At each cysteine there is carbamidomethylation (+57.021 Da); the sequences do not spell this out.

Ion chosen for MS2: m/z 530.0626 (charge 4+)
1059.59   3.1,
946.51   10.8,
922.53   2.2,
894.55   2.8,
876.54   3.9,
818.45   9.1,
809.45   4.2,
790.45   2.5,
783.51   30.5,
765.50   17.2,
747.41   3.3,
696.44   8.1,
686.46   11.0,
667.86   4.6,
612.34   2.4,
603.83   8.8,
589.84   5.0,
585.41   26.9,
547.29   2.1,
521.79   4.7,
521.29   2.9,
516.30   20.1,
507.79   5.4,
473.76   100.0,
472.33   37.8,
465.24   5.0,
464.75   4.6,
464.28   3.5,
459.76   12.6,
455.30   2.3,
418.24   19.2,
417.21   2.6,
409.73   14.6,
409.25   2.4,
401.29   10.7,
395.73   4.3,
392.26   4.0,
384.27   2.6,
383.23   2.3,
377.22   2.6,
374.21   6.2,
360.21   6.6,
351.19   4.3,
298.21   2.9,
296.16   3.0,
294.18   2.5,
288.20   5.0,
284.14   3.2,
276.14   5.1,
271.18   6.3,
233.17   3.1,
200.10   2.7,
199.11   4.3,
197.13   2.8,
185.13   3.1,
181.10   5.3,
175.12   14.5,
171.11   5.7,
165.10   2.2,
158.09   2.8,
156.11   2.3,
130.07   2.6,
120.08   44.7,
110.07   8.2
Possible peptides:
#1 HGRLPWAQLFQPTIALLR (prob. 0.99)
Modifications: none
Error: +7.3 ppm
Intensity explained: 79%
Cleavages seen: 14 of 17
From protein: Glutathione hydrolase 5 proenzyme (GGT5, P36269)
Position in protein: 154-171
Precursor neutral mass: 2116.221 Da
Ion assignments: {"immonium H": 110.07, "immonium F": 120.08, "y1-NH3": 158.09, "internal PT-CO": 171.11, "y1": 175.12, "internal PT-H2O": 181.10, "internal IA": 185.13, "internal PT": 199.11, "internal AQ": 200.10, "y2-NH3": 271.18, "internal FQ": 276.14, "internal PW": 284.14, "y2": 288.20, "internal IAL": 298.21, "b3": 351.19, "b6++": 374.21, "internal PTIA": 383.23, "y3-NH3": 384.27, "y7++": 392.26, "y3": 401.29, "b7++": 409.73, "y4-NH3": 455.30, "b4": 464.28, "b8-H2O++": 464.75, "b8-NH3++": 465.24, "y4": 472.33, "b8++": 473.76, "b9-H2O++": 521.29, "b9-NH3++": 521.79, "y5": 585.41, "b10++": 603.83, "b11++": 667.86, "y6": 686.46, "b6": 747.41, "y7-H2O": 765.50, "y7": 783.51, "a7": 790.45, "b7": 818.45, "y8-NH3": 894.55, "b8": 946.51, "b9": 1059.59}

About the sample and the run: Taxonomy: Homo sapiens. Peptides were produced with trypsin as the protease. Fragmented using HCD.